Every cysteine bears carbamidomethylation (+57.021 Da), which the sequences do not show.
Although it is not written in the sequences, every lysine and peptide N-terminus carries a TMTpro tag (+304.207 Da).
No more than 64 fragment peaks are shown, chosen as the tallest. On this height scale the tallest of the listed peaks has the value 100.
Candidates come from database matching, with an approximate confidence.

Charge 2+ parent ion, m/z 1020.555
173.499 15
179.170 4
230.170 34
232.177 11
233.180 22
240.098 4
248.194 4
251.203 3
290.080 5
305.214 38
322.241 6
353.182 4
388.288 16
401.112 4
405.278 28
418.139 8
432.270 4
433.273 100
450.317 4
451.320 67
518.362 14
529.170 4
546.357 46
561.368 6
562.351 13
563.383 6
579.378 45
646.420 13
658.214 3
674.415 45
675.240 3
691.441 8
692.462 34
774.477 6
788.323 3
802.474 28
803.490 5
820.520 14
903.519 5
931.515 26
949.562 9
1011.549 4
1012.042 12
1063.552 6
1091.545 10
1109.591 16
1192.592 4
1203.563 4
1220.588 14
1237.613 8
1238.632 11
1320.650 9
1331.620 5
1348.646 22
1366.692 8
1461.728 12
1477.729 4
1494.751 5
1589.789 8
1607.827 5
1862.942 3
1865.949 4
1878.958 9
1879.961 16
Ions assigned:
  451.320 y1 +K
  579.378 y2 +Q
  692.462 y3 +L
  820.520 y4 +Q
  949.562 y5 +E
  1109.591 y6 +C
  1238.632 y7 +E
  1366.692 y8 +Q
  1494.751 y9 +Q
  1607.827 y10 +L
  433.273 b1 +Q
  546.357 b2 +L
  674.415 b3 +Q
  802.474 b4 +Q
  931.515 b5 +E
  1091.545 b6 +C
  1220.588 b7 +E
  1348.646 b8 +Q
  1461.728 b9 +L
  1589.789 b10 +Q
  561.368 y2-H2O
  562.351 y2-NH3
  803.490 y4-NH3
  1477.729 y9-NH3
  1203.563 b7-NH3
  1331.620 b8-NH3
  405.278 a1
  518.362 a2
  646.420 a3
  774.477 a4
  903.519 a5
  1063.552 a6
  1192.592 a7
  1320.650 a8
  1011.549 parent-H2O 2+
  1012.042 parent-NH3 2+
  290.080 int. EC
  418.139 int. QEC
  305.214 whole tag
Possible peptides:
#1 QLQQECEQLQK (confidence 0.99)
Modified residues: only the fixed ones
Elemental formula: C74[13C]14H148N20[15N]4O28S
Calculated mass: 2039.0967 Da
Share of listed intensity explained: 78%
Bond coverage: 10 of 10
Measured neutral mass: 2039.095 Da
Stretches of unproven order: none

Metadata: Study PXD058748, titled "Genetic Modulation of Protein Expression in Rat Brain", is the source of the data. Sample: Rattus norvegicus. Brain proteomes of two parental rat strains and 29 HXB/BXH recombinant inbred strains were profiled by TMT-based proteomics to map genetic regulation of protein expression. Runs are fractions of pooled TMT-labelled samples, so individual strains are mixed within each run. Experimental condition: material: whole brain. The peptides come from proteins digested with trypsin. Acquisition details: instrument Orbitrap Fusion, fragmentation HCD.